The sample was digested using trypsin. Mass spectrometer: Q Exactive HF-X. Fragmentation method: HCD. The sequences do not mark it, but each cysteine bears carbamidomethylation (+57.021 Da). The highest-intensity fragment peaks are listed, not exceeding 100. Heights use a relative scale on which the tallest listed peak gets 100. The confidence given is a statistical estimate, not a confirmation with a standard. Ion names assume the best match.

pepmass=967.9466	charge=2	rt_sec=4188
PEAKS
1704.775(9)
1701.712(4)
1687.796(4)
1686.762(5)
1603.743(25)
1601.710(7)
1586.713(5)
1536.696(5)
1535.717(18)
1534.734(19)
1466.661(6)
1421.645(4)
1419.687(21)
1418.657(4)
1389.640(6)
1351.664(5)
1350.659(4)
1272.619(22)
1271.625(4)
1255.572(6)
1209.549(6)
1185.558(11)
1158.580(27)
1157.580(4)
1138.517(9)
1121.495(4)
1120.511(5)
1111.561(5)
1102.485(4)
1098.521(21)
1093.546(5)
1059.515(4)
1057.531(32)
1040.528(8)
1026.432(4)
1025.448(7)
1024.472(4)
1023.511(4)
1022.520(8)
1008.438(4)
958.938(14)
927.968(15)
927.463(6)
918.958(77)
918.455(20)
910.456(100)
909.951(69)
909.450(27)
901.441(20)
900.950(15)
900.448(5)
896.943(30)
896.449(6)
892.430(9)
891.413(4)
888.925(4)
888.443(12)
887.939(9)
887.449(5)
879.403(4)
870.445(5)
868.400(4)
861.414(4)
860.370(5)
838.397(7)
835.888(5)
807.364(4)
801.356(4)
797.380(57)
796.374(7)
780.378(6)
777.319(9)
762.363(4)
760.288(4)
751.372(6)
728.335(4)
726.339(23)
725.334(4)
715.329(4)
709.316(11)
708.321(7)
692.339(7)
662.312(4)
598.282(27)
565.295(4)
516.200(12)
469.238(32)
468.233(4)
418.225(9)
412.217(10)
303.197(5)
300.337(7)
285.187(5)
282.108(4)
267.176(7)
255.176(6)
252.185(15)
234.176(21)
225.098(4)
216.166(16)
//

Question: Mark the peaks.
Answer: y2 +TK(+4) 252.185; y3 +C 412.217; y4 +G 469.238; y5 +E 598.282; y6 +Q 726.339; y7 +A 797.380; y8 +L 910.456; y9 +F 1057.531; y10 +T 1158.580; y11 +N 1272.619; y12 +F 1419.687; y13 +D 1534.734; y14 +S(ph) 1701.712; b2 +K(+4)T 234.176; b4 +S(ph)D 516.200; b6 +FN 777.319; b9 +TFL 1138.517; b10 +A 1209.549; b12 +QE 1466.661; y6-H2O 708.321; y6-NH3 709.316; y14-H3PO4 1603.743; y15-H3PO4 1704.775; b2-H2O 216.166; b3-H3PO4 303.197; b4-H3PO4 418.225; b5-H3PO4 565.295; b6-NH3 760.288; b7-H3PO4 780.378; b8-H3PO4 927.463; b9-H3PO4 1040.528; b9-H2O 1120.511; b9-NH3 1121.495; b10-H3PO4 1111.561; b15-H3PO4 1686.762; p-H3PO4²⁺ 918.958; p-H2O²⁺ 958.938

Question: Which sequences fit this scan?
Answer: K(+4)TS(ph)DFNTFLAQEGCTK(+4) - 0.90 or K(+4)T(ph)SDFNTFLAQEGCTK(+4) - 0.05

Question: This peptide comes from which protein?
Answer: Cysteine and histidine-rich domain-containing protein 1 (CHORDC1, Q9UHD1), residues 198 to 213.

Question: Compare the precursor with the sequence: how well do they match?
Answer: The theoretical m/z is 967.9439, which gives an error of +2.8 ppm.

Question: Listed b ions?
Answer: b2, b4, b6, b9, b10 and b12.